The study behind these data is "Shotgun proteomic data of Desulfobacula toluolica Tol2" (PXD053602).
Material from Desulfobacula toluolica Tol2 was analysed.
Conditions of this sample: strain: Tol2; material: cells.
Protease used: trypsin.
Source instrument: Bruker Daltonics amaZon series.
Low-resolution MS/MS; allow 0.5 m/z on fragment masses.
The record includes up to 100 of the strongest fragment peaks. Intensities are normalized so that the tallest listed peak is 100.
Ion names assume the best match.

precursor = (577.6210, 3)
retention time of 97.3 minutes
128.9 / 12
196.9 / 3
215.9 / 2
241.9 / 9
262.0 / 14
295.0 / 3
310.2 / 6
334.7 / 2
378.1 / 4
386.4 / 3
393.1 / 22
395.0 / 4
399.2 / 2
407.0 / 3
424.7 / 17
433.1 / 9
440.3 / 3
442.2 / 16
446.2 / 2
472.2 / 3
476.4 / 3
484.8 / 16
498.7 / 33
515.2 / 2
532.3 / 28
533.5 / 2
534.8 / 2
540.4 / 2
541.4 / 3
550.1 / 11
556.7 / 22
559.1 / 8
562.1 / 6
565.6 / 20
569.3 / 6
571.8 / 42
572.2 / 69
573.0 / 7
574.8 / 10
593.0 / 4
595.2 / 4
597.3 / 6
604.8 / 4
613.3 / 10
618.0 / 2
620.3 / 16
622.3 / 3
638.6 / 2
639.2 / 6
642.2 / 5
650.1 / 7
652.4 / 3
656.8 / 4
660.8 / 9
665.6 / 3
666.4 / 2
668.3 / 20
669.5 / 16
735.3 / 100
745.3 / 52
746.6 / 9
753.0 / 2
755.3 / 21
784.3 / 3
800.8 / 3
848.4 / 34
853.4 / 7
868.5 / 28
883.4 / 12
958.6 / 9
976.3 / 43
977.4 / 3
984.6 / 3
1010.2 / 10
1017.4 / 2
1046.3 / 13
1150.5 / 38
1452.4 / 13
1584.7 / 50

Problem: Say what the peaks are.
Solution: 262.0: y2; 393.1: y3; 620.3: y5; 735.3: y6; 848.4: y7; 424.7: y7²⁺; 976.3: y8; 532.3: y9²⁺; 639.2: y11²⁺; 745.3: y13²⁺; 241.9: b2; 569.3: b5; 668.3: b6; 334.7: b6²⁺; 755.3: b7; 378.1: b7²⁺; 883.4: b8; 442.2: b8²⁺; 498.7: b9²⁺; 556.7: b10²⁺; 613.3: b11²⁺; 1584.7: b14; 1046.3: y9-NH3; 433.1: b8-H2O²⁺; 660.8: b12-H2O²⁺; 571.8: precursor-H2O³⁺; 977.4: y8 M+1

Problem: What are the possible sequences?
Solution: IKPDDVSQLDNLMDK (confident)

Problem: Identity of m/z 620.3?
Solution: The peak at m/z 620.3 comes from y5, that is, the last 5 residues (NLMDK), charge 1+.